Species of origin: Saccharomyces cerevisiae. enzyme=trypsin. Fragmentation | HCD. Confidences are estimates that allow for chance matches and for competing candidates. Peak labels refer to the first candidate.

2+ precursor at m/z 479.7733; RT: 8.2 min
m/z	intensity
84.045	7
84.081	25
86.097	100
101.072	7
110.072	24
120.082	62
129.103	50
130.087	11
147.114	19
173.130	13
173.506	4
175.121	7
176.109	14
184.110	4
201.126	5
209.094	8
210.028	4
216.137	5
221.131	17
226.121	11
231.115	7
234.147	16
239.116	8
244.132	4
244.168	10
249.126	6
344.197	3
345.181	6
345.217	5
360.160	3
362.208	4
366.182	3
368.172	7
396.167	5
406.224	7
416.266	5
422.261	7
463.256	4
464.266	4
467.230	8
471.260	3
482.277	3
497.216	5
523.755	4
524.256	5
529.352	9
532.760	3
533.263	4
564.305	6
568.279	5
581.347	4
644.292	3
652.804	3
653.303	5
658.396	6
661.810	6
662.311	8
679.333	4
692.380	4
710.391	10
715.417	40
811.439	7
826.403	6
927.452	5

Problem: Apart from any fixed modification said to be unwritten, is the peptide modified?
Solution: No.

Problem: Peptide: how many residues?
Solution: Its length is 8 residues.

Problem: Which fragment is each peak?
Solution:
y1 +R: 175.121
y3 +LQ: 416.266
y4 +I: 529.352
y5 +E: 658.396
y6 +G: 715.417
y7++ +K: 422.261
b2 +DK: 244.132
b2-H2O: 226.121
a2: 216.137
p-NH3++: 471.260
imm E-H2O: 84.045
imm K-NH3: 84.081
imm L/I: 86.097
imm Q: 101.072

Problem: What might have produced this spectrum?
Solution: DKGEILQR (confidence 99%)
Further peaks fit a co-eluting peptide: LSGNHTFDTTQSK/3 at m/z 479.24, with y1 147.114, b2 201.126, y2 234.147, y3 362.208, y4 463.256, y5 564.305, y6 679.333, y7 826.403, y8 927.452